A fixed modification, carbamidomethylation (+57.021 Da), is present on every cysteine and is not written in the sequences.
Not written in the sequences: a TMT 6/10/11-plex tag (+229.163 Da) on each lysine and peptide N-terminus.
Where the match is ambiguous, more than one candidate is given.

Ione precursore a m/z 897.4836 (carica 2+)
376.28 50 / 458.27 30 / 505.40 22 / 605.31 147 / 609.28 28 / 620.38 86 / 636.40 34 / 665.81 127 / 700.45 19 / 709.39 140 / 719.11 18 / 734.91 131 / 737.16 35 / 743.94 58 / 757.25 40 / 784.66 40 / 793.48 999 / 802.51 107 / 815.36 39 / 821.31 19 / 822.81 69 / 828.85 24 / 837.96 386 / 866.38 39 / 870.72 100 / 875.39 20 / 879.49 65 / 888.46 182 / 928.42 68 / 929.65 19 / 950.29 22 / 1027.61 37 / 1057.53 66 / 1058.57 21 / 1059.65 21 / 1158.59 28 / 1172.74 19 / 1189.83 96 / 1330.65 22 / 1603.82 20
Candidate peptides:
- DLFPLLECLSSVAT: high
Formula: C78[13C]4H133N16[15N]O25S
Calculated mass: 1792.9484 Da
Precursor error: +2.4 ppm
Bond coverage: 7 of 13
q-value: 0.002
Observed mass: 1792.953 Da
Termini: one end was not made by the enzyme
Stretches of unproven order: D1-L2, P4-L5, C8-L9, S10-V12, A13-T14
Fragment ions:
376.28 50 "?" / 458.27 30 "b2" / 505.40 22 "?" / 605.31 147 "b3" / 609.28 28 "?" / 620.38 86 "?" / 636.40 34 "?" / 665.81 127 "?" / 700.45 19 "?" / 709.39 140 "?" / 719.11 18 "?" / 734.91 131 "?" / 737.16 35 "y7" / 743.94 58 "?" / 757.25 40 "?" / 784.66 40 "?" / 793.48 999 "?" / 802.51 107 "?" / 815.36 39 "b5" / 821.31 19 "?" / 822.81 69 "?" / 828.85 24 "?" / 837.96 386 "?" / 866.38 39 "y8" / 870.72 100 "?" / 875.39 20 "?" / 879.49 65 "?" / 888.46 182 "precursor-H2O++" / 928.42 68 "b6" / 929.65 19 "?" / 950.29 22 "?" / 1027.61 37 "?" / 1057.53 66 "b7" / 1058.57 21 "b7 isotope" / 1059.65 21 "?" / 1158.59 28 "?" / 1172.74 19 "?" / 1189.83 96 "y11" / 1330.65 22 "b9" / 1603.82 20 "b12"

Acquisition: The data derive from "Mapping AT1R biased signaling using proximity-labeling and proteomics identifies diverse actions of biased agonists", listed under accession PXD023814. The sample material stems from Homo sapiens. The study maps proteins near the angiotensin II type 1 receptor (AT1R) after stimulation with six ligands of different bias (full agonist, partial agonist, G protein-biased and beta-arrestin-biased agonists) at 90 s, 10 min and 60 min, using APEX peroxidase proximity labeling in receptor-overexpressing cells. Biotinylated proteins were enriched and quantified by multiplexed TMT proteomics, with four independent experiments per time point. The sample: material: cells (streptavidin-enriched proximity-labeled proteins); genotype: doxycycline-inducible AT1R-APEX overexpression; extract: biotin-streptavidin enrichment; method: TMT multiplexed labeling, Orbitrap. The peptides result from digestion with trypsin. Acquired with CID fragmentation. Fragment tolerance: 0.5 m/z.